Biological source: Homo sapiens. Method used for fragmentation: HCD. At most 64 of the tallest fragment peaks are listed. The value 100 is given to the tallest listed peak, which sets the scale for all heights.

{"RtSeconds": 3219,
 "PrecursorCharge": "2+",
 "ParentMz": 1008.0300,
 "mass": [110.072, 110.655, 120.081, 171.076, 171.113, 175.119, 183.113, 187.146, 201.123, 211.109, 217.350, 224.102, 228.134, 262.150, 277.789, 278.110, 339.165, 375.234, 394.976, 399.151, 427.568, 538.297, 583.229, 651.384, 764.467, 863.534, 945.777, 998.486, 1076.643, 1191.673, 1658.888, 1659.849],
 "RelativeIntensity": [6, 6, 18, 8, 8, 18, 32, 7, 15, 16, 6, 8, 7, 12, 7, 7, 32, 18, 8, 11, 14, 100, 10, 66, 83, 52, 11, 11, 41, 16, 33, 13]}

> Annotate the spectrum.
175.119 is y1, 262.150 is y2, 375.234 is y3, 538.297 is y4, 651.384 is y5, 764.467 is y6, 863.534 is y7, 1076.643 is y9, 1191.673 is y10, 1658.888 is y15, 211.109 is b2-18, 339.165 is b3-18, 201.123 is a2, 228.134 is int VQ, 399.151 is int GPED

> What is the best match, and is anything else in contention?
1. EVQPSGPEDNVVIIYLSR (99%)

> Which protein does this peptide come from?
Immunoglobulin superfamily containing leucine-rich repeat protein (ISLR, O14498), residues 375 to 392.